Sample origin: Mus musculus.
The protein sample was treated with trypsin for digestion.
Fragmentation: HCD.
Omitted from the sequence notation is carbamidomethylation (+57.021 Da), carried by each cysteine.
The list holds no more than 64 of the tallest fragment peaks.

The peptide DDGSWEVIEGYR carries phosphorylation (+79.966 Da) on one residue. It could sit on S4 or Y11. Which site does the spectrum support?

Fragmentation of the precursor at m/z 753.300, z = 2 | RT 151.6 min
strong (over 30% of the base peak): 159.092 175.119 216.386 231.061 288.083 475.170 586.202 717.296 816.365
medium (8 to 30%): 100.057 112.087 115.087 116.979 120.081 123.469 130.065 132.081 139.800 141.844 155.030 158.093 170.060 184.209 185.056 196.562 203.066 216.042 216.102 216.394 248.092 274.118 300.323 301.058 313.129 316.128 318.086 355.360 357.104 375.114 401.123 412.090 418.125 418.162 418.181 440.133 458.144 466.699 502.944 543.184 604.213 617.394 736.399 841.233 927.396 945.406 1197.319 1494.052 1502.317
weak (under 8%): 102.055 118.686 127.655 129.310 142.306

The signal assigned to y3 at 475.170, y5 at 717.296 and y6 at 816.365 is compatible with Y11 and not with S4. The modification is assigned to Y11: DDGSWEVIEGY(+79.97)R.

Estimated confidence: 99%
Ion assignments:
102.055  immonium E
112.087  immonium R-NH3
158.093  y1-NH3
159.092  immonium W
175.119  y1
203.066  a2
216.042  immonium Y(ph)
231.061  b2
274.118  internal SW
288.083  b3
301.058  internal GY(+79.97)
316.128  internal WE
357.104  b4-H2O
375.114  b4
401.123  y2-NH3
458.144  y3-NH3
475.170  y3
543.184  b5-H2O
586.202  y4-H2O
604.213  y4
717.296  y5
816.365  y6
927.396  y7-H2O
945.406  y7